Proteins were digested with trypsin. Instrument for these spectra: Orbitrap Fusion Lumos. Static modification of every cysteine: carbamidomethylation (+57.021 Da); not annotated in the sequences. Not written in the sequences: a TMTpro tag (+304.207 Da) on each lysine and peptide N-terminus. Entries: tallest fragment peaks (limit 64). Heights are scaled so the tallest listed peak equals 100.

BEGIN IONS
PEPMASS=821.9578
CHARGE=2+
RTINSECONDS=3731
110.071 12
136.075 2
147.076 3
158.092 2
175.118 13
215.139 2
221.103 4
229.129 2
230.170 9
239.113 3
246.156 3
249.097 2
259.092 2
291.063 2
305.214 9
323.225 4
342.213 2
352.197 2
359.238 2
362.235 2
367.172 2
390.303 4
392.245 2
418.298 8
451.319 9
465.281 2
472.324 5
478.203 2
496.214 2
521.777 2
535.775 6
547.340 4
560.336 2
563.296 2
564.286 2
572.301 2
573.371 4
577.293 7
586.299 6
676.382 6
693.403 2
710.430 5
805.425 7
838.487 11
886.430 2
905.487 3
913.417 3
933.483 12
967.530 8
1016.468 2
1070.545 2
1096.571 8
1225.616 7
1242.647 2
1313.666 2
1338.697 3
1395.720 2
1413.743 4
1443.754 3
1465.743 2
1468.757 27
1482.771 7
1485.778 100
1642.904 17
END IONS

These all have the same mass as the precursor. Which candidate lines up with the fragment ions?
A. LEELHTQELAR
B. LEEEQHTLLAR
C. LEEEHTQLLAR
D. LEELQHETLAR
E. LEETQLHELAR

LEEEQHTLLAR, labeled B. Matching the b and y ions to the spectrum gives 9 for A, 18 for B, 13 for C, 9 for D and 10 for E.

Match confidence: 99%
Marked peaks:
175.118 y1
246.156 y2
359.238 y3
472.324 y4
573.371 y5
710.430 y6
838.487 y7
967.530 y8
1096.571 y9
1225.616 y10
418.298 b1
547.340 b2
676.382 b3
805.425 b4
933.483 b5
1070.545 b6
535.775 b6(2+)
586.299 b7(2+)
158.092 y1-17
229.129 y2-17
342.213 y3-17
693.403 y6-17
577.293 b7-18(2+)
390.303 a1
905.487 a5
1642.904 precursor
352.197 internal HTL
367.172 internal QHT
465.281 internal HTLL
496.214 internal EQHT
110.071 imm H
305.214 whole tag